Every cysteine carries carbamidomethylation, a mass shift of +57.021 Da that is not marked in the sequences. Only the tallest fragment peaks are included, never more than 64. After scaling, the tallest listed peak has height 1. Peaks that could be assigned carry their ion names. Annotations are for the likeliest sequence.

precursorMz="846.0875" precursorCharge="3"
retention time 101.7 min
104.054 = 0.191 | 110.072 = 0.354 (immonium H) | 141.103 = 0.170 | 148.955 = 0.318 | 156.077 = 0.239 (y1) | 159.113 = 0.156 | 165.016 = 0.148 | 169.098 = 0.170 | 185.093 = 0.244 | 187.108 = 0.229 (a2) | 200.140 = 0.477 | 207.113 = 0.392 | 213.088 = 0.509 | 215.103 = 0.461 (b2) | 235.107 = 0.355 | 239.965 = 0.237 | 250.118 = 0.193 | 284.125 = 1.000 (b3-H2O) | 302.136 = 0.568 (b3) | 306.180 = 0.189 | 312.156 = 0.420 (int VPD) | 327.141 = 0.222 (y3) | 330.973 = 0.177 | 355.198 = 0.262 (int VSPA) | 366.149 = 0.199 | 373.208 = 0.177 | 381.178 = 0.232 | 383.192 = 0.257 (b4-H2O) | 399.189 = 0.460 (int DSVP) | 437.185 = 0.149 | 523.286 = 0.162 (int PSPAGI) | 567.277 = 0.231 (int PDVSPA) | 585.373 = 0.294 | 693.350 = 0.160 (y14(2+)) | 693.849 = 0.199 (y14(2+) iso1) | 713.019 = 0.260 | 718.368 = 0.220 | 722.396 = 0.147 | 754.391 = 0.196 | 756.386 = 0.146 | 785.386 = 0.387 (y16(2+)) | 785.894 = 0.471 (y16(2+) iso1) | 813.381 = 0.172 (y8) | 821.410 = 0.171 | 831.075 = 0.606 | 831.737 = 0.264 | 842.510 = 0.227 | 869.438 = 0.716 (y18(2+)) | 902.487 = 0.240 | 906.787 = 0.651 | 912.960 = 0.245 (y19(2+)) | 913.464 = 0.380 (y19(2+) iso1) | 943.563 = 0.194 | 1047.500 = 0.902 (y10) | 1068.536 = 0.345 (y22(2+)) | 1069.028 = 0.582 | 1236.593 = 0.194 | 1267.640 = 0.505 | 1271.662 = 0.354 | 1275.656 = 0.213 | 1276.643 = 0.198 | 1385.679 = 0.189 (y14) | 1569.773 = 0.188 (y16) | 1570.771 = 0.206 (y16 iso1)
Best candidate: VDSVPDVSPAPSPAGIPHGSQTIGNH
Estimated confidence: 90%
Molecular formula: C109H170N32O38; Calculated monoisotopic mass: 2535.2354 Da; Error: +2.1 ppm; Matched intensity: 48%; Protein match: AT-rich interactive domain-containing protein 2 (ARID2, Q68CP9); Residues: 624-649; Protein's organism: Homo sapiens; Precursor neutral mass: 2535.241 Da; Stretches of unproven order: V1-D2, P5-V7, P9-A10, P11-S12, P13-I16, P17-H18, G19-I23, G24-N25

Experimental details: The sample originates from Homo sapiens. Recorded for this sample: material: cultured cells; method: SILAC triplex (light, medium, heavy), Q Exactive HCD DDA; mixed cell types: embryonic stem cells, embryonic stem cell-derived MSC, bone marrow-derived MSC; extract: nuclear protein fraction; fraction: 4. Fragmentation type: HCD.